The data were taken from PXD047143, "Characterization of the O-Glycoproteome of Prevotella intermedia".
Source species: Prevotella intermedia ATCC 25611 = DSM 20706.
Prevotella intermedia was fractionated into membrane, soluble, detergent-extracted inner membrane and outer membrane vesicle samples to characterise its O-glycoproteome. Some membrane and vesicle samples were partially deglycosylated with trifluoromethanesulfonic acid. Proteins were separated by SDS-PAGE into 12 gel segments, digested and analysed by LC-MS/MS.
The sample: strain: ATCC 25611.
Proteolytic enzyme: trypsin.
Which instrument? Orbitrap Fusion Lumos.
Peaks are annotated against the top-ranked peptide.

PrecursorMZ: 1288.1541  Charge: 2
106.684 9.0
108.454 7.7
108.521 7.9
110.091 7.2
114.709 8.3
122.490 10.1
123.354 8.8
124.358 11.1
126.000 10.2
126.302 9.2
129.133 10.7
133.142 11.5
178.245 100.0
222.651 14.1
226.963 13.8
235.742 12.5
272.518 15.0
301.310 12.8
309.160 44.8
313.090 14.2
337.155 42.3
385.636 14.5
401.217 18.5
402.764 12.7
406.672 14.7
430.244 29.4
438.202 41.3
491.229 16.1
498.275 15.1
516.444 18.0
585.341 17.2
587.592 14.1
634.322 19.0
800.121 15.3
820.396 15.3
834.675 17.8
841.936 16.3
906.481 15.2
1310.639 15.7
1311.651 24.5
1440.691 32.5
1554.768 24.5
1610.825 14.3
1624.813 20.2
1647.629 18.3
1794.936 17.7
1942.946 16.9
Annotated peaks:
y3 +PWK: 430.244
y7: 906.481
y11: 1311.651
y12 +E: 1440.691
y14 +AI: 1624.813
y16 +GL: 1794.936
b2 +(+26.02)-YF: 337.155
b3 +T: 438.202
b5 +PV: 634.322
b7-H2O: 820.396
a2: 309.160
int(PVFG): 401.217
int(PVFGLA): 585.341
Candidates:
#1 (+26.02)-YFTPVFGLAIEGNAYFSNKPWK - less likely